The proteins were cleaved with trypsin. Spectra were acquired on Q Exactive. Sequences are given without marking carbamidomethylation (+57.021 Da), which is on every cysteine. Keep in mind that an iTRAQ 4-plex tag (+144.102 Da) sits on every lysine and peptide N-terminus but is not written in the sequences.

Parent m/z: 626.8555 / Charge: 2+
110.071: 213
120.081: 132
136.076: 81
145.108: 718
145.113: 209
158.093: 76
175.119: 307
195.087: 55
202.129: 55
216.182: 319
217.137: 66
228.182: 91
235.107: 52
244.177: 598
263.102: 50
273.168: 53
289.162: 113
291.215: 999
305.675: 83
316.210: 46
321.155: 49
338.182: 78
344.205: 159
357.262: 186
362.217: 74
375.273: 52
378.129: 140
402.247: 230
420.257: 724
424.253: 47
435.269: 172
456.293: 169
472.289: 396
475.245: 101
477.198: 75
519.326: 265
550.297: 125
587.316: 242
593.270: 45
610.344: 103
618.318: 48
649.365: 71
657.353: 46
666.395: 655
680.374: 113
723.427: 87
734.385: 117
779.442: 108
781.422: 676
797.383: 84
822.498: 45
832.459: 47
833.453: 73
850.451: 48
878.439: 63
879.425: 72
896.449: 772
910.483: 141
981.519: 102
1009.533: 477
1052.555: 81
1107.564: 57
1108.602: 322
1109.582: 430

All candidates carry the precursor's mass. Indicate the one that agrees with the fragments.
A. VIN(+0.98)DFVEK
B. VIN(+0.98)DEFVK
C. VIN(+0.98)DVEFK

A, sequence VIN(+0.98)DFVEK.

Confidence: almost certain, 99%
Interpreted peaks: y1 (291.215); y2 (420.257); y3 (519.326); y4 (666.395); y5 (781.422); y6 (896.449); y7 (1009.533); b1 (244.177); b2 (357.262); b3 (472.289); b4 (587.316); b5 (734.385); b6 (833.453); y2-H2O (402.247); y4-NH3 (649.365); y6-H2O (878.439); y6-NH3 (879.425); a1 (216.182); internal DF-CO (235.107); internal DF (263.102); internal N(+0.98)DF (378.129); internal N(+0.98)DFV (477.198); imm. F (120.081); cleaved tag (145.108)